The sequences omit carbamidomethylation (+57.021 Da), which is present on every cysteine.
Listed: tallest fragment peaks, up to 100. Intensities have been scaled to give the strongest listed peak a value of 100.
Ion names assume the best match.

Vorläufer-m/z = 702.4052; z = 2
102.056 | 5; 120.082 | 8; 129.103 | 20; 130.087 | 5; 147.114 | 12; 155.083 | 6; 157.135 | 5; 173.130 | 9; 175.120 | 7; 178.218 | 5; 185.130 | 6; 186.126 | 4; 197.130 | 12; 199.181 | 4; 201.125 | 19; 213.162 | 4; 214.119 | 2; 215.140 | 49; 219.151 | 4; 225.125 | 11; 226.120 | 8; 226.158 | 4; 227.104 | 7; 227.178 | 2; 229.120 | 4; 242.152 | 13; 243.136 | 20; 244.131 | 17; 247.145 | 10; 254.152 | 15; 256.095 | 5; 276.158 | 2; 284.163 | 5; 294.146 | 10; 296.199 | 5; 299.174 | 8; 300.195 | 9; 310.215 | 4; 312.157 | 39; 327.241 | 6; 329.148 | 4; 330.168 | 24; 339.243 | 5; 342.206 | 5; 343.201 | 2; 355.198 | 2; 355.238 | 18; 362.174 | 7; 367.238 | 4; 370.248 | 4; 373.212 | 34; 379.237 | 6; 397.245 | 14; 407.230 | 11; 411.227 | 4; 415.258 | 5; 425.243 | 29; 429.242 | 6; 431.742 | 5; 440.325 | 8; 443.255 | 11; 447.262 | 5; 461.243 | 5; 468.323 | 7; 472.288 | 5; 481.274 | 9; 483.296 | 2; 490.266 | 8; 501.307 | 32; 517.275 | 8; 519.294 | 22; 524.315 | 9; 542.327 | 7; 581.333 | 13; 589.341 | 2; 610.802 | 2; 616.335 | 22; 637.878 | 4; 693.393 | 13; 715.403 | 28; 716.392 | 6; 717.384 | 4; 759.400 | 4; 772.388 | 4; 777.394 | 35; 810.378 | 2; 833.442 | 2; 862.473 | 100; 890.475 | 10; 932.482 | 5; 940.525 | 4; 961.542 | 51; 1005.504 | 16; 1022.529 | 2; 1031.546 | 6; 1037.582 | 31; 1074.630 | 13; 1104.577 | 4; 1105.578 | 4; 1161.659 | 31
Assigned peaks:
102.056,a1+
120.082,immonium F
129.103,y1-H2O+
130.087,y1-NH3+
147.114,y1+
173.130,int. LS-CO
201.125,int. LS
213.162,int. LV
215.140,a2+
219.151,int. VF-CO
225.125,b2-H2O+
226.158,int. KP
227.104,int. PE
243.136,b2+
244.131,int. DK
247.145,int. VF
276.158,y2+
300.195,int. SLV
312.157,b3-H2O+
330.168,b3+
343.201,int. VDK
355.198,y3-H2O+
362.174,int. FVD
373.212,y3+
415.258,a4+
425.243,b4-H2O+
431.742,y7++
443.255,b4+
447.262,int. SLVF
461.243,int. VFVD
481.274,y8++
483.296,y4-H2O+
490.266,int. FVDK
501.307,y4+
524.315,b5-H2O+
542.327,b5+
581.333,y10++
616.335,y5+
637.878,y11++
693.393,prec-H2O++
715.403,y6+
862.473,y7+
961.542,y8+
1074.630,y9+
1161.659,y10+
Candidate: ELSLVFVDKPEK
How sure: probable
PTMs: none; Chemical formula: C65H106N14O20; Mass error: +17.8 ppm; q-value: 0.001

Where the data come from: Sample conditions: run type: standard; material: synthetic tryptic peptide pool. Fragmentation was carried out by HCD, with Orbitrap Fusion ETD as the instrument. These are synthetic peptides, not a digest.